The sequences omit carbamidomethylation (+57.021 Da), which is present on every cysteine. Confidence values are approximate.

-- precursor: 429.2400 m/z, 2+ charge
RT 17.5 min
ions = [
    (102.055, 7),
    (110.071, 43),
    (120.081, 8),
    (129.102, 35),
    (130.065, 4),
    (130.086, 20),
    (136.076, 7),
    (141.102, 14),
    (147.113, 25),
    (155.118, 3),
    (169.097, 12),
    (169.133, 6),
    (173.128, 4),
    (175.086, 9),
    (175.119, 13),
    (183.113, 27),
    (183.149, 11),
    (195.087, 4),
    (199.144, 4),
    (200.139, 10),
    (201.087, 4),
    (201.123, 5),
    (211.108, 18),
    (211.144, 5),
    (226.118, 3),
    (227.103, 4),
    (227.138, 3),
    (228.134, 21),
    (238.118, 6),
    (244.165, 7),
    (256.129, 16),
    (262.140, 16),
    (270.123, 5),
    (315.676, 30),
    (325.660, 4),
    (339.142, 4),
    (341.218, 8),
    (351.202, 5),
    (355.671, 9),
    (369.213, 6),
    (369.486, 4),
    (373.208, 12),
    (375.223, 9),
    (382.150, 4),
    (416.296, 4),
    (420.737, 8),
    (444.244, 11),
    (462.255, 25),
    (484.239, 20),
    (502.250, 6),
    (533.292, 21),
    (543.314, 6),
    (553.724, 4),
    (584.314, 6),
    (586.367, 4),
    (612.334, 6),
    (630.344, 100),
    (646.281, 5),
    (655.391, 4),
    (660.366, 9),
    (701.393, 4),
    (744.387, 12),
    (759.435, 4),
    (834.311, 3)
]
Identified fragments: 147.113 -> y1 +K | 262.140 -> y2 +D | 375.223 -> y3 +L | 462.255 -> y4 +S | 533.292 -> y5 +A | 630.344 -> y6 +P | 315.676 -> y6++ | 744.387 -> y7 +N | 228.134 -> b2 +IN | 129.102 -> y1-H2O | 130.086 -> y1-NH3 | 444.244 -> y4-H2O | 612.334 -> y6-H2O | 211.108 -> b2-NH3 | 200.139 -> a2 | 141.102 -> internal PA-CO | 169.097 -> internal PA | 173.128 -> internal SL-CO | 183.113 -> internal SL-H2O | 201.123 -> internal SL | 238.118 -> internal PAS-H2O | 256.129 -> internal PAS | 369.213 -> internal PASL | 484.239 -> internal PASLD
Rank 1: INPASLDK, secure
Modifications: none; Elemental formula: C37H64N10O13; Matched intensity: 64%; Protein match: Scavenger receptor cysteine-rich type 1 protein M130 (CD163, Q86VB7); Residues: 875-882; Protein's organism: Homo sapiens; Observed mass: 856.465 Da; Order not shown by the fragments: none

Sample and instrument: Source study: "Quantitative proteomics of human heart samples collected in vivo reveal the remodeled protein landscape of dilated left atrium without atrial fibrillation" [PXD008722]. The specimen is from Homo sapiens. Conditions of this sample: material: right atrium biopsy; clinical group: mitral valve regurgitation; fraction: 10. Protein digestion was performed with trypsin. Fragmentation: HCD; instrument: Q Exactive.